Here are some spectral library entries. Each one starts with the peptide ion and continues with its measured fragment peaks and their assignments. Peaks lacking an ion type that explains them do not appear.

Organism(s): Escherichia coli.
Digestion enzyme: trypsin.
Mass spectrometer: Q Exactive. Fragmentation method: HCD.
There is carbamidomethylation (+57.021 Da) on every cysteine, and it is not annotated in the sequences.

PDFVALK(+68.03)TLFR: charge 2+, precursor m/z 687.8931
(120.081,306) = Imm-F,
(175.119,161) = y(1),
(185.092,265) = a(2),
(213.087,999) = b(2),
(219.149,114) = int(FV-CO),
(247.144,36) = int(FV),
(263.103,32) = int(DF),
(305.161,35) = y(2)-NH3,
(310.213,57) = int(LK(+68.03)),
(322.187,72) = y(2),
(332.161,56) = a(3),
(360.155,629) = b(3),
(381.250,44) = int(ALK(+68.03)),
(435.272,47) = y(3),
(459.223,84) = b(4),
(502.267,73) = a(5),
(530.262,52) = b(5),
(536.319,140) = y(4),
(732.440,246) = y(5),
(845.525,321) = y(6),
(916.561,767) = y(7),
(1015.631,258) = y(8),
(1162.700,224) = y(9),
(1277.726,194) = y(10)
Match confidence: 90%

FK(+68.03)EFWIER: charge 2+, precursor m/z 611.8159
(120.081,999) = Imm-F,
(159.092,80) = Imm-W,
(175.119,293) = y(1),
(287.135,37) = y(2)-NH3,
(298.176,45) = int(K(+68.03)E-CO),
(304.161,125) = y(2),
(326.171,57) = int(K(+68.03)E),
(327.171,79) = b(2)-NH3,
(334.155,39) = int(FW),
(344.196,202) = b(2),
(417.246,128) = y(3),
(445.186,23) = int(EFW-H2O),
(463.199,21) = int(EFW),
(473.241,128) = b(3),
(603.323,193) = y(4),
(750.393,418) = y(5),
(861.427,84) = y(6)-H2O,
(879.436,869) = y(6),
(1075.564,128) = y(7)
Match confidence: 90%

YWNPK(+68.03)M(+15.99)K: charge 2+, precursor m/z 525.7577
(104.053,65) = Imm-M,
(129.102,177) = y(1)-H2O,
(130.086,86) = y(1)-NH3,
(136.076,999) = Imm-Y,
(147.113,133) = y(1),
(159.092,198) = Imm-W,
(294.148,95) = y(2),
(322.155,385) = a(2),
(350.151,172) = b(2),
(408.224,74) = int(NPK(+68.03)),
(426.271,81) = y(3)-CH4SO,
(441.219,56) = int(PK(+68.03)M(+15.99)),
(523.323,306) = y(4)-CH4SO,
(587.322,346) = y(4),
(637.368,251) = y(5)-CH4SO,
(701.364,209) = y(5)
Match confidence: 90%

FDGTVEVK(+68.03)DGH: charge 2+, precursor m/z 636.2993
(110.072,388) = Imm-H,
(120.081,999) = Imm-F,
(156.077,194) = y(1),
(213.099,194) = y(2),
(235.108,137) = a(2),
(263.103,231) = b(2),
(328.125,225) = y(3),
(403.162,118) = b(4)-H2O,
(524.247,256) = y(4),
(623.313,183) = y(5),
(734.346,124) = y(6)-H2O,
(735.336,220) = y(6)-NH3,
(752.358,193) = y(6),
(851.425,134) = y(7)
Match confidence: 90%